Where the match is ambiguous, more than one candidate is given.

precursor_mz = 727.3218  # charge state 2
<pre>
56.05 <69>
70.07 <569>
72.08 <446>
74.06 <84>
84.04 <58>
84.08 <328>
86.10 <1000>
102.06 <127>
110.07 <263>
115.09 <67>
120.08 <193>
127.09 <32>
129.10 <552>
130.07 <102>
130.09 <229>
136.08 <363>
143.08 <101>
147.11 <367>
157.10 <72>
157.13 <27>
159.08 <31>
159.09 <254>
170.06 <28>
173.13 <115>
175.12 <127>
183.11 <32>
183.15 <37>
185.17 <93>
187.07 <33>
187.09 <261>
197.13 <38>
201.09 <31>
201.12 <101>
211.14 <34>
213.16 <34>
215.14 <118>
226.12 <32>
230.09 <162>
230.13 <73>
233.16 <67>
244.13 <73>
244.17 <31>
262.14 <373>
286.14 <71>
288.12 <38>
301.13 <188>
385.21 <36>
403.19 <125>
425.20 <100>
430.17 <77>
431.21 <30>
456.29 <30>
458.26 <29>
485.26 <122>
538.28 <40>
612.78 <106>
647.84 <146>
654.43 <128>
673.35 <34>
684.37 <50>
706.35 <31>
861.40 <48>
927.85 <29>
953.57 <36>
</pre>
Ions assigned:
y(1)	147.11
y(2)	262.14
y(3)	425.20
y(4)	538.28
y(7)	861.40
y(7)^2+	431.21
y(10)^2+	612.78
b(1)	230.09
b(2)	301.13
b(3)	430.17
y(1)-H2O	129.10
y(1)-NH3	130.09
y(2)-H2O	244.13
y(6)-H2O	706.35
AD-CO internal	159.08
AD internal	187.07
AE internal	201.09
immonium E-H2O	84.04
immonium K-NH3	84.08
immonium L/I	86.10
immonium E	102.06
immonium H	110.07
immonium Y	136.08
immonium W	159.09
Candidates, best first:
1. (carb)-WAEYHADIYDK (high)
Mods: carbamylation on the N-terminus | Bonds covered: 8 of 10 | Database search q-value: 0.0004 | Organism: Homo sapiens | Order taken from the database: H5-D7

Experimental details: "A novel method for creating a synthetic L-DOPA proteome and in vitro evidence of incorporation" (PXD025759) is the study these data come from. The origin of the sample is Homo sapiens. The proteins had been digested by trypsin. Measurements were performed with Q Exactive as the instrument.